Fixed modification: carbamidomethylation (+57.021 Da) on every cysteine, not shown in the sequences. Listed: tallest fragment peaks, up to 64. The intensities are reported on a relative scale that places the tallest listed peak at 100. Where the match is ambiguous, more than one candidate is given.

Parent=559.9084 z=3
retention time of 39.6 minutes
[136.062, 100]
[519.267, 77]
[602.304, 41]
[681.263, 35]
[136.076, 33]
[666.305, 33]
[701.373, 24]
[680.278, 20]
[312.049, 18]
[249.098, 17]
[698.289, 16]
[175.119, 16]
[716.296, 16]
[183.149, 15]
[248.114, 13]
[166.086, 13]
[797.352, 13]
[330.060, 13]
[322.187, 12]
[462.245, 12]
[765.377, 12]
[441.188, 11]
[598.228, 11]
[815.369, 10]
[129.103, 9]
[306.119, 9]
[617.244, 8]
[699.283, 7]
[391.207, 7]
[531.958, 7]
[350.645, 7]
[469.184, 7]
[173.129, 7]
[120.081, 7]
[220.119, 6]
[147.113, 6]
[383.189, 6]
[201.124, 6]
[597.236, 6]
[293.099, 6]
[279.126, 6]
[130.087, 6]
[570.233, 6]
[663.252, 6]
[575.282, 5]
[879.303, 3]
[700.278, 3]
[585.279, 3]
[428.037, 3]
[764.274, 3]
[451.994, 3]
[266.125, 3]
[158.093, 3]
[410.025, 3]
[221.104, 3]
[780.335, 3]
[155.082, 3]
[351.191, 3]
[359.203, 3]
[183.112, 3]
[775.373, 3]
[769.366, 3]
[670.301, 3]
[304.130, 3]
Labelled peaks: 120.081 -> imm. F, 136.076 -> imm. Y, 158.093 -> y1-NH3, 173.129 -> int. TV-CO, 175.119 -> y1, 183.112 -> int. TV-H2O, 201.124 -> int. TV, 248.114 -> b2-H2O, 249.098 -> b2-NH3, 266.125 -> b2, 304.130 -> int. VM[Oxidation]G, 306.119 -> b3-NH3, 322.187 -> y2, 383.189 -> y7-H3PO4^2+, 391.207 -> y3-H3PO4, 462.245 -> y4-H3PO4, 469.184 -> b4-NH3, 519.267 -> y5-H3PO4, 597.236 -> b5-H2O, 598.228 -> b5-NH3, 617.244 -> y5, 666.305 -> y6-H3PO4, 698.289 -> b6-H2O, 700.278 -> y6-CH4SO, 716.296 -> b6, 764.274 -> y6, 765.377 -> y7-H3PO4, 797.352 -> b7-H2O, 815.369 -> b7
Candidate: QHGYETVVM[Oxidation]GAS[Phospho]FR [99%]
PTMs: oxidation on M9 and phosphorylation on S12 | Elemental formula: C69H105N20O25PS | Monoisotopic mass: 1676.7018 Da | Error: +0.9 ppm | Backbone bonds with an ion: 7 of 13 | Observed mass: 1676.703 Da | Order taken from the database: Q1-H2, G3-T6, G10-S12

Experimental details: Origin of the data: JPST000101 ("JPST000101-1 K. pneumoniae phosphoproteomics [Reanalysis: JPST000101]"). Organism(s): Klebsiella pneumoniae. Sample conditions: extract: phosphopeptide enrichment. Protein cleavage by trypsin. What were the spectra measured on? TripleTOF 5600.